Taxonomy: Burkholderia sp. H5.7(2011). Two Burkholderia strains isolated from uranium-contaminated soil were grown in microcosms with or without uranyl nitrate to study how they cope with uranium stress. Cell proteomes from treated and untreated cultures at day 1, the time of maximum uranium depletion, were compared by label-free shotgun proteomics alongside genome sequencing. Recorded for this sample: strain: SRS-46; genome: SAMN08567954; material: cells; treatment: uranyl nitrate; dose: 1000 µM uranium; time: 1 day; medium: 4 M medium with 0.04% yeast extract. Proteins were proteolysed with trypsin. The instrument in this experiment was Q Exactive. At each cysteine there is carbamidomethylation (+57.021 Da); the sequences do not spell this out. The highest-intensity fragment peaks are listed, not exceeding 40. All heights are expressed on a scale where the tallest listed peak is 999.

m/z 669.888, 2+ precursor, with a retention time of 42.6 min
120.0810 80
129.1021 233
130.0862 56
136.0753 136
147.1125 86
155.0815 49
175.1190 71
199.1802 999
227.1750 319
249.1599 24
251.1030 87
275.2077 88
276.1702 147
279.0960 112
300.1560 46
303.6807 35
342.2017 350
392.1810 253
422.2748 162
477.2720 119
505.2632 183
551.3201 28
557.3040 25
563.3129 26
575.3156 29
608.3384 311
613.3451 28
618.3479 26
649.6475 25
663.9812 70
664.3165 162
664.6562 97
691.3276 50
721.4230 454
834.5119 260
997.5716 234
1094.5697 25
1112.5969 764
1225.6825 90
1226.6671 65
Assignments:
- 147.11: y1+
- 275.21: y2+
- 422.27: y3+
- 551.32: y4+
- 608.34: y5+
- 721.42: y6+
- 834.51: y7+
- 997.57: y8+
- 1112.60: y9+
- 1225.68: y10+
- 613.35: y10++
- 227.18: b2+
- 342.20: b3+
- 505.26: b4+
- 618.35: b5+
- 129.10: y1-H2O+
- 130.09: y1-NH3+
- 199.18: a2+
- 477.27: a4+
- 251.10: int. DY-CO
- 276.17: int. FK
- 279.10: int. DY
- 300.16: int. IGE
- 392.18: int. IDY
- 120.08: imm. F
- 136.08: imm. Y
Assignment: IIDYIIGEFKK
Estimated confidence: weak
Close rivals: IIDYLIGEFKK (weak)
The I/L forms fit the peaks equally well.
Observed mass: 1337.761 Da